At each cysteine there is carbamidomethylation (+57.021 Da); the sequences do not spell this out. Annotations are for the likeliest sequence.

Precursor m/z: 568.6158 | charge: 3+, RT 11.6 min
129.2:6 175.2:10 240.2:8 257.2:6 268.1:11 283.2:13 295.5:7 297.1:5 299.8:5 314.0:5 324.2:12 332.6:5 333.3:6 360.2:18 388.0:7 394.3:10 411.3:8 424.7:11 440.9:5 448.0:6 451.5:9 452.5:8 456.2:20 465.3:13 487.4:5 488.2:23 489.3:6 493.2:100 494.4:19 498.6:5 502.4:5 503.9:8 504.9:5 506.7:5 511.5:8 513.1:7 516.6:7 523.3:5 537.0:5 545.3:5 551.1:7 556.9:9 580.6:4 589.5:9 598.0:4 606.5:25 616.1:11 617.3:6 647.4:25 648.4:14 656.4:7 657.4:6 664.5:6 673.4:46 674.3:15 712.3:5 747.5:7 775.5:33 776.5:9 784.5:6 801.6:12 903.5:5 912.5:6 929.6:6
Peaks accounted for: y1 +R = 175.2, y3 +GQ = 360.2, y4 +Q = 488.2, y6 +GQ = 673.4, y8 +QQ = 929.6, y11++ +PGQ = 606.5, b2 +(pyro)-QR = 268.1, b4 +PQ = 493.2, b6 +PG = 647.4, b6++ = 324.2, b7 +Q = 775.5, b8 +Q = 903.5, y6-NH3 = 656.4, a2 = 240.2, y8++ or a4 = 465.3, y4 iso1 = 489.3, b4 iso1 = 494.4, y6 iso1 = 674.3, b7 iso1 = 776.5
Possible peptides:
  (pyro)-QRPQPGQQQGQQGQR (confidence 99%)
PTMs: cyclisation to pyroglutamate on the N-terminus | Elemental formula: C68H110N28O24 | Theoretical neutral mass: 1702.8248 Da | Precursor mass error: +0.5 ppm | Explained intensity: 55% | Protein match: TIGR02302 family protein (TK0001_4468, A0A2N9AUZ5) | Taxon: Methylorubrum extorquens | Precursor neutral mass: 1702.826 Da

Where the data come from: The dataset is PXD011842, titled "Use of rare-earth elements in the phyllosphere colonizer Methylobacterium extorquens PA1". Taxon: Methylorubrum extorquens PA1. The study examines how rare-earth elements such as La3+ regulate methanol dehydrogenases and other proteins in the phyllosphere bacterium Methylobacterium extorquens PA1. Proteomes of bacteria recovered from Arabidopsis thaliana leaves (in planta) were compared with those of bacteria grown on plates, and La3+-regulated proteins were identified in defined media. Recorded for this sample: strain: PA1; material: bacterial cells. Protein digestion was performed with trypsin. MS2 spectra: HCD, acquired on Orbitrap Fusion. The fragment scans are low resolution (about ±0.5 m/z).